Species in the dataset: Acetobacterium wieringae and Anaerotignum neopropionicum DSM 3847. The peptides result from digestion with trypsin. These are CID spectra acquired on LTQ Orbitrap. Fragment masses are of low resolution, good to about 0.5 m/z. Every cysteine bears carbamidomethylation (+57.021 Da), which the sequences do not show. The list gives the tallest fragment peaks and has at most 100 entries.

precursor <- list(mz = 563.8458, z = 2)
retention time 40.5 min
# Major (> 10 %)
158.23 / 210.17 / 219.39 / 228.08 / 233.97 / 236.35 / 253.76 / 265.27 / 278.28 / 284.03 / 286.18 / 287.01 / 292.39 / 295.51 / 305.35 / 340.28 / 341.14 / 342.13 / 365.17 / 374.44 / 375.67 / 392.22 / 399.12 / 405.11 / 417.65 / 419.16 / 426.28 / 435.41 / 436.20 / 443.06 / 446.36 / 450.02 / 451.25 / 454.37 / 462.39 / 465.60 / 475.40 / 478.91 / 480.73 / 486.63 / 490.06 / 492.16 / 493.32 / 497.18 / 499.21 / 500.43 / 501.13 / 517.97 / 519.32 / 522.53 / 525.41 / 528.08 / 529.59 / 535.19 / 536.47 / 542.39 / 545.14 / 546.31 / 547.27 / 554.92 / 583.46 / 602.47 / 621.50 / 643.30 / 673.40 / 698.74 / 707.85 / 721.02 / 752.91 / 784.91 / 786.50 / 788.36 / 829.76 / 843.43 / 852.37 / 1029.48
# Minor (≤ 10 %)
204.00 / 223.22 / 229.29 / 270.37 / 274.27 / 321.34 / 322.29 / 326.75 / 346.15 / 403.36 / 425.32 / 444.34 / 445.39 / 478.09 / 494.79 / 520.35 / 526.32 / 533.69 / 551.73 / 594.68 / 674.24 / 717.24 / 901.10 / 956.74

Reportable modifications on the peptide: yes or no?
No, there is none to report.

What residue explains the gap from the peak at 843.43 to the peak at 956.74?
It works out to 113.31, which fits leucine or isoleucine (L/I) (residue mass 113.08).

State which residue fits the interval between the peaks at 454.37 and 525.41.
Between the peaks lies a gap of 71.04, matching alanine (A), for which the residue mass is 71.04.

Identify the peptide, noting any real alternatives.
AVLGLADLNLK - almost certain, 99%

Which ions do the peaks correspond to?
284.03 [b(3)], 374.44 [y(3)], 454.37 [b(5)], 478.91 [y(9)^2+], 525.41 [b(6)], 526.32 [b(6) M+1], 554.92 [prec-18^2+], 602.47 [y(5)], 673.40 [y(6)], 674.24 [y(6) M+1], 786.50 [y(7)], 843.43 [y(8)], 956.74 [y(9)]

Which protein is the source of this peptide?
Anaerobic nitric oxide reductase flavorubredoxin (norV, A0A136WGR4, Anaerotignum neopropionicum), residues 196 to 206.

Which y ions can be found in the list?
y3, y5, y6, y7, y8 and y9.

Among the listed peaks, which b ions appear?
b3, b5 and b6.

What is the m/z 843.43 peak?
The ion observed at m/z 843.43 is y(8). It represents the last 8 residues (GLADLNLK), charge 1+.